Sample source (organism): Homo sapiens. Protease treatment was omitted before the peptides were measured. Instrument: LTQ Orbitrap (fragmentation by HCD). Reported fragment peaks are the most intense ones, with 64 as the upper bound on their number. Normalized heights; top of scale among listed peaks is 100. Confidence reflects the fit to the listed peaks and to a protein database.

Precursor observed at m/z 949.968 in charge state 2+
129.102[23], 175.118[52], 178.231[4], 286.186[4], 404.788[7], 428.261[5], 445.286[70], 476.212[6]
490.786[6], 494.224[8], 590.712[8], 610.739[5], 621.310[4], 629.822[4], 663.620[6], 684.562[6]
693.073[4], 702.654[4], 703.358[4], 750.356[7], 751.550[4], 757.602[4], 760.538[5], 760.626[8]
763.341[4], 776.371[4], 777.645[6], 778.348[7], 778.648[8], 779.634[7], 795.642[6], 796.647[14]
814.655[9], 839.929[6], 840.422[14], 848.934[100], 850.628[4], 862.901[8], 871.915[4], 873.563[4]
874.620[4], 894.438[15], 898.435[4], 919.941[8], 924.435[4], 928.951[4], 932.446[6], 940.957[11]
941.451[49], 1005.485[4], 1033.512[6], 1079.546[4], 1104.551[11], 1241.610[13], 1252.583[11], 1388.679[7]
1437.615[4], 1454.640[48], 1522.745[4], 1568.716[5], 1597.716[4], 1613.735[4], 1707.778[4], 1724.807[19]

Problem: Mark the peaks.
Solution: y14++ at 848.934, y4+ at 445.286, y1+ at 175.118, parent-NH3++ at 941.451, b12+ at 1454.640, b15+ at 1724.807, y8+ at 894.438, y14-NH3++ at 840.422, y11-NH3+ at 1241.610, parent-H2O++ at 940.957, y10-NH3+ at 1104.551, b4+ at 494.224, b15++ at 862.901, b6+ at 778.348, y12-NH3+ at 1388.679, a6+ at 750.356, b4-H2O+ at 476.212, y14-H2O++ at 839.929, y9-NH3+ at 1033.512, y4-NH3+ at 428.261, y2-NH3+ at 286.186, b8+ at 1005.485, y13-NH3++ at 776.371, b12-NH3+ at 1437.615, b13++ at 763.341, b15-NH3+ at 1707.778, y11-NH3++ at 621.310, y12++ at 703.358, y11++ at 629.822

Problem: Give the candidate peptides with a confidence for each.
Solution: SDKYFHARGNYDAAKR (0.99)

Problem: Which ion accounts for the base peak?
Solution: Identity of m/z 848.934: y14++ - the last 14 residues (KYFHARGNYDAAKR), charge 2+.

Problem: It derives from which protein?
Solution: Serum amyloid A-1 protein (SAA1, P0DJI8), residues 50 to 65; it is shared, with other genes numbering 1.

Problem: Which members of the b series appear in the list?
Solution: b4, b6, b8, b12, b13 and b15.